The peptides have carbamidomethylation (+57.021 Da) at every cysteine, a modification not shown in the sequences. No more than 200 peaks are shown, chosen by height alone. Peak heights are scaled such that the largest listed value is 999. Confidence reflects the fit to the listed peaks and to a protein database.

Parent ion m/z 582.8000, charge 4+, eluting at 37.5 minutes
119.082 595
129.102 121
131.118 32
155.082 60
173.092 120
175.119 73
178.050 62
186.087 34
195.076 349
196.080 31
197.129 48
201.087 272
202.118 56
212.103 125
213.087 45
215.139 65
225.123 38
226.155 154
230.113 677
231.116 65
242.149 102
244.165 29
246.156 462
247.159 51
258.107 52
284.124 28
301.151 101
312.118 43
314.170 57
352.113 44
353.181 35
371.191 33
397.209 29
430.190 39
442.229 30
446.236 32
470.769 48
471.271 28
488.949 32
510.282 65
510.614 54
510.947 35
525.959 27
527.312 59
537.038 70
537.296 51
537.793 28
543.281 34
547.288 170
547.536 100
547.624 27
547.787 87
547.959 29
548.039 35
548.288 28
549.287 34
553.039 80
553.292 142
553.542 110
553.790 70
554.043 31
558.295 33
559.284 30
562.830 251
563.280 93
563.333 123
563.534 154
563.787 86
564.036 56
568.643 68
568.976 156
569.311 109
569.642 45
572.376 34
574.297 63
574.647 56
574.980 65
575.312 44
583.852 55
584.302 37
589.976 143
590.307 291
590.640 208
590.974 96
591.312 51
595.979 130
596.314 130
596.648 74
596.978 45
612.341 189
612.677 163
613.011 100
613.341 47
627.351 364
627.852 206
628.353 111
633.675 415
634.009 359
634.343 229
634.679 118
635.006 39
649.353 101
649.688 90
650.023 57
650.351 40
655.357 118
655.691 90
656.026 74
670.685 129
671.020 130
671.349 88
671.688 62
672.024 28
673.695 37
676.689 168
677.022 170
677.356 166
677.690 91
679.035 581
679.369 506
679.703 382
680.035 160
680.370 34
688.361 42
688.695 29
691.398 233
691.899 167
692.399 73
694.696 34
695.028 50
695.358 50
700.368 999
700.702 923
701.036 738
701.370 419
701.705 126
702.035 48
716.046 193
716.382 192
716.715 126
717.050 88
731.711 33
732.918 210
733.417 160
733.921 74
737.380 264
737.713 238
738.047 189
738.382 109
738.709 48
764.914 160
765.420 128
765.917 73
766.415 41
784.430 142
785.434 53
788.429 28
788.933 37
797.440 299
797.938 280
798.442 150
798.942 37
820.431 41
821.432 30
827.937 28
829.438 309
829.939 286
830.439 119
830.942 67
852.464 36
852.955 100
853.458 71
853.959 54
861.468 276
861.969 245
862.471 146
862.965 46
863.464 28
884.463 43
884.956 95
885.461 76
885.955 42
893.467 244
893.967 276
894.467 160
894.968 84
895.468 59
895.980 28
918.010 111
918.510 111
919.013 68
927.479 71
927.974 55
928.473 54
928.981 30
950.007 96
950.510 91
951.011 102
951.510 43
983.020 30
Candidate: TQAEIQEM(ox)KEALRPLQAEAR - 90%
Mods: oxidation on M8
Chemical formula: C97H166N30O34S
Precursor error: -8.3 ppm
Peak annotations:
* 700.37 = y18+++
* 700.70 = y18+++ isotope
* 701.04 = y18+++ 2nd isotope
* 230.11 = b2
* 246.16 = y2
* 701.37 = y18+++ 3rd isotope
* 633.68 = y16+++
* 627.35 = y11++
* 634.01 = y16+++ isotope
* 829.44 = y14++
* 797.44 = y14-CH4SO++
* 829.94 = y14++ isotope
* 797.94 = y14-CH4SO++ isotope
* 861.47 = y15-CH4SO++
* 893.97 = y15++ isotope
* 201.09 = internal AE
* 562.83 = y10++
* 861.97 = y15-CH4SO++ isotope
* 893.47 = y15++
* 691.40 = y12++
* 634.34 = y16+++ 2nd isotope
* 732.92 = y13-CH4SO++
* 627.85 = y11++ isotope
* 677.02 = y17+++ isotope
* 676.69 = y17+++
* 691.90 = y12++ isotope
* 677.36 = y17+++ 2nd isotope
* 733.42 = y13-CH4SO++ isotope
* 764.91 = y13++
* 894.47 = y15++ 2nd isotope
* 798.44 = y14-CH4SO++ 2nd isotope
* 862.47 = y15-CH4SO++ 2nd isotope
* 553.29 = y14+++
* 784.43 = y7
* 596.31 = y15+++ isotope
* 595.98 = y15+++
* 765.42 = y13++ isotope
* 212.10 = b2-H2O
* 563.33 = y10++ isotope
* 173.09 = internal AE-CO
* 830.44 = y14++ 2nd isotope
* 634.68 = y16+++ 3rd isotope
* 628.35 = y11++ 2nd isotope
* 918.51 = y16-CH4SO++ isotope
* 918.01 = y16-CH4SO++
* 242.15 = internal IQ
* 951.01 = y16++ 2nd isotope
* 301.15 = b3
* 950.01 = y16++
* 884.96 = y15-NH3++
* 950.51 = y16++ isotope
* 677.69 = y17+++ 3rd isotope
* 894.97 = y15++ 3rd isotope
* 885.46 = y15-NH3++ isotope
* 733.92 = y13-CH4SO++ 2nd isotope
* 596.65 = y15+++ 2nd isotope
* 765.92 = y13++ 2nd isotope
* 175.12 = y1
* 692.40 = y12++ 2nd isotope
* 919.01 = y16-CH4SO++ 2nd isotope
* 830.94 = y14++ 3rd isotope
* 231.12 = b2 isotope
* 510.28 = y13+++
* 574.30 = y5
* 527.31 = y9++
* 314.17 = internal AEI
* 202.12 = a2
* 510.61 = y13+++ isotope
* 785.43 = y7 isotope
* 258.11 = internal QE
* 247.16 = y2 isotope
* 470.77 = y8++
* 862.97 = y15-CH4SO++ 3rd isotope
* 596.98 = y15+++ 3rd isotope
* 213.09 = b2-NH3
* 951.51 = y16++ 3rd isotope
* 884.46 = y15-H2O++
* 885.96 = y15-NH3++ 2nd isotope
* 820.43 = y14-H2O++
* 766.42 = y13++ 3rd isotope
* 430.19 = b4
* 798.94 = y14-CH4SO++ 3rd isotope
* 353.18 = internal EIQ-H2O
* 510.95 = y13+++ 2nd isotope
* 543.28 = b5
* 371.19 = internal EIQ
* 446.24 = y4
* 442.23 = internal QAEI
* 471.27 = y8++ isotope
* 284.12 = b3-NH3

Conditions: The sample under study is from Homo sapiens. Cleavage enzyme: trypsin. Precursor fragmentation: HCD.